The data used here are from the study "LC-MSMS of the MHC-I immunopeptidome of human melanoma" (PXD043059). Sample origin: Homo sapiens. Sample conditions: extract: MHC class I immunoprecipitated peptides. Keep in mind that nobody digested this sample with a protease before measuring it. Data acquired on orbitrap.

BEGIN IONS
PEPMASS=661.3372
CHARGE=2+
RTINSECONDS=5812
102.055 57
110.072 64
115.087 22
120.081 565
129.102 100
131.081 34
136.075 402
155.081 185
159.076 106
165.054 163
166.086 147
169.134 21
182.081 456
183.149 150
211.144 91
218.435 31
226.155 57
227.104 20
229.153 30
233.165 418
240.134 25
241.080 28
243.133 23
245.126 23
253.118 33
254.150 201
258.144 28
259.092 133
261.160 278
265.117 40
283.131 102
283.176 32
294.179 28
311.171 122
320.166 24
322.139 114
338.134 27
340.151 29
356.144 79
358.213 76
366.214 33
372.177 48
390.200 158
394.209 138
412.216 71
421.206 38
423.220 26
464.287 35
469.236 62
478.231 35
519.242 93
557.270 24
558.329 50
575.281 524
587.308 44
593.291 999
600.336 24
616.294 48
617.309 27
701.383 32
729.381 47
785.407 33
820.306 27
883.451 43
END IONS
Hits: {"FLEEPIPGVGTY": 0.99}
PTMs: none
Precursor mass error: -0.2 ppm
Share of listed intensity explained: 82%
Bond coverage: 9 of 11
From protein: H(+)/Cl(-) exchange transporter 5 (CLCN5, P51795)
Protein positions: 73-84
Order taken from the database: F1-L2, P7-G8
Fragment annotation: 102.06 = Imm-E; 120.08 = Imm-F; 131.08 = int GT-28; 136.08 = Imm-Y; 155.08 = int PG; 159.08 = int GT; 182.08 = y1; 183.15 = int PI-28; 211.14 = int PI; 227.10 = int EP; 233.17 = a2; 240.13 = int VGT-18; 241.08 = int EE-18; 243.13 = int LE; 254.15 = int PGV; 258.14 = int VGT; 259.09 = int EE; 261.16 = b2; 265.12 = y2-18; 283.13 = y2; 311.17 = int PGVG; 322.14 = y3-18; 338.13 = int EEP-18; 340.15 = y3; 356.14 = int EEP; 372.18 = int LEE; 390.20 = b3; 412.22 = int PGVGT; 421.21 = y4-18; 464.29 = int PIPGV; 478.23 = y5-18; 519.24 = b4; 575.28 = y6-18; 593.29 = y6; 616.29 = b5; 701.38 = a6; 729.38 = b6; 785.41 = y8-18; 883.45 = b8